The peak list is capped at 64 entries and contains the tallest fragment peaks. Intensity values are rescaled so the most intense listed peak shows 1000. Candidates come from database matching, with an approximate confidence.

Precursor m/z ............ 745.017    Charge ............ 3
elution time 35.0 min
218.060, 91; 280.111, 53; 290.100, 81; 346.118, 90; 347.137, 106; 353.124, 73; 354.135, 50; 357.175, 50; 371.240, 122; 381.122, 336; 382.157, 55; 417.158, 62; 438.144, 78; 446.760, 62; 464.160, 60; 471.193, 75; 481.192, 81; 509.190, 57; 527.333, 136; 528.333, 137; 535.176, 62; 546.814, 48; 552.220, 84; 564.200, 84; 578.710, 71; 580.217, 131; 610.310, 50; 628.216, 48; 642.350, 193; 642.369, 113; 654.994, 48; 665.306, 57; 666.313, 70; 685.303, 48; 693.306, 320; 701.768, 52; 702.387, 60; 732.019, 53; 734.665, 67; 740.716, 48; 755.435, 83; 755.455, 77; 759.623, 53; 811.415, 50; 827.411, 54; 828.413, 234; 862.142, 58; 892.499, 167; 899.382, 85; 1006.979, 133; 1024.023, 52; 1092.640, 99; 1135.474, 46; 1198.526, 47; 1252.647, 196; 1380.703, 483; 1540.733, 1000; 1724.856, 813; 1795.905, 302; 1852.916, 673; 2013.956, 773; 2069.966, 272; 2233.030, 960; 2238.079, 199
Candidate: YGC[+57.0215]GAALC[+57.0215]GAC[+57.0215]TVHLDGVPVR
Estimated probability: 99%
Modified residues: carbamidomethylation on C3, carbamidomethylation on C8 and carbamidomethylation on C11
Monoisotopic mass: 2232.0238 Da
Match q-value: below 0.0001
From protein: Membrane-bound aldehyde dehydrogenase iron-sulfur protein (CCNA_02353, A0A0H3CAF9)
Species: Caulobacter vibrioides
Measured neutral mass: 2232.029 Da
Order taken from the database: G9-A10, T12-V13, G17-V18, P19-R21
Peaks accounted for:
218.060, 91 <int. GC[+57.0215]>; 280.111, 53 <?>; 290.100, 81 <?>; 346.118, 90 <int. GC[+57.0215]GA>; 347.137, 106 <?>; 353.124, 73 <a3>; 354.135, 50 <?>; 357.175, 50 <?>; 371.240, 122 <y3>; 381.122, 336 <b3>; 382.157, 55 <?>; 417.158, 62 <?>; 438.144, 78 <b4>; 446.760, 62 <y8^2+>; 464.160, 60 <?>; 471.193, 75 <?>; 481.192, 81 <?>; 509.190, 57 <b5>; 527.333, 136 <y5>; 528.333, 137 <?>; 535.176, 62 <?>; 546.814, 48 <y10^2+>; 552.220, 84 <a6>; 564.200, 84 <?>; 578.710, 71 <?>; 580.217, 131 <b6>; 610.310, 50 <?>; 628.216, 48 <?>; 642.350, 193 <y6>; 642.369, 113 <?>; 654.994, 48 <?>; 665.306, 57 <a7>; 666.313, 70 <?>; 685.303, 48 <?>; 693.306, 320 <b7>; 701.768, 52 <?>; 702.387, 60 <?>; 732.019, 53 <?>; 734.665, 67 <?>; 740.716, 48 <?>; 755.435, 83 <y7>; 755.455, 77 <?>; 759.623, 53 <?>; 811.415, 50 <?>; 827.411, 54 <y15^2+>; 828.413, 234 <?>; 862.142, 58 <?>; 892.499, 167 <y8>; 899.382, 85 <?>; 1006.979, 133 <y19^2+>; 1024.023, 52 <?>; 1092.640, 99 <?>; 1135.474, 46 <?>; 1198.526, 47 <?>; 1252.647, 196 <y11>; 1380.703, 483 <y13>; 1540.733, 1000 <y14>; 1724.856, 813 <y16>; 1795.905, 302 <y17>; 1852.916, 673 <y18>; 2013.956, 773 <?>; 2069.966, 272 <y20>; 2233.030, 960 <parent>; 2238.079, 199 <?>

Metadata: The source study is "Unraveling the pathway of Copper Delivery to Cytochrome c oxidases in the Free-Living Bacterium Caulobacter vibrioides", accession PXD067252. The sample was taken from Caulobacter vibrioides NA1000. Proteolytic enzyme: trypsin. Instrument used: timsTOF Pro.